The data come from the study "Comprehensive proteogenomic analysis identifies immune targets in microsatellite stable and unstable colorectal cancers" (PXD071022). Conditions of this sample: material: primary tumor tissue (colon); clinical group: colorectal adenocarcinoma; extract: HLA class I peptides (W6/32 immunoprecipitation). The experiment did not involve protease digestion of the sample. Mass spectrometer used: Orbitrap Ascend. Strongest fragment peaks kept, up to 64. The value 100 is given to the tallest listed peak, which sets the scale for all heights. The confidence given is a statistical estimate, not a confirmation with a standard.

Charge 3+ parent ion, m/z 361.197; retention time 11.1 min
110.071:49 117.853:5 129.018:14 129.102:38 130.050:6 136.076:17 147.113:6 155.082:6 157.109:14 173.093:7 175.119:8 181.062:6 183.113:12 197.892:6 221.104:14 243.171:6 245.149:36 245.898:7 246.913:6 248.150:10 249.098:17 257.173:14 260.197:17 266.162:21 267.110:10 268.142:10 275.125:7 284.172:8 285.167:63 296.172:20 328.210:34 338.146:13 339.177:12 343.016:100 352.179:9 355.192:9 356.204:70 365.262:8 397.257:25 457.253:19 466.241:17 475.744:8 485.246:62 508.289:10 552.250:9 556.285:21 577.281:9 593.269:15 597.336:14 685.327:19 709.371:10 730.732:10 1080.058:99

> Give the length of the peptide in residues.
Peptide length = 9 residues.

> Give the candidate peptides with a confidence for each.
RQAEAEHKI (prob. 99%)

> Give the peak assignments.
260.20 (y2+) | 397.26 (y3+) | 597.34 (y5+) | 285.17 (b2+) | 356.20 (b3+) | 485.25 (b4+) | 556.29 (b5+) | 685.33 (b6+) | 475.74 (b8++) | 243.17 (y2-NH3+) | 508.29 (y4-H2O+) | 268.14 (b2-NH3+) | 339.18 (b3-NH3+) | 257.17 (a2+) | 328.21 (a3+) | 457.25 (a4+) | 355.19 (precursor-H2O+++) | 249.10 (internal-EH-H2O) | 266.16 (internal-HK) | 267.11 (internal-EH) | 338.15 (internal-AEH) | 466.24 (internal-AEHK) | 110.07 (immonium H)

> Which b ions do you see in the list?
b2, b3, b4, b5, b6 and b8.

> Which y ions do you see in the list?
y2, y3 and y5.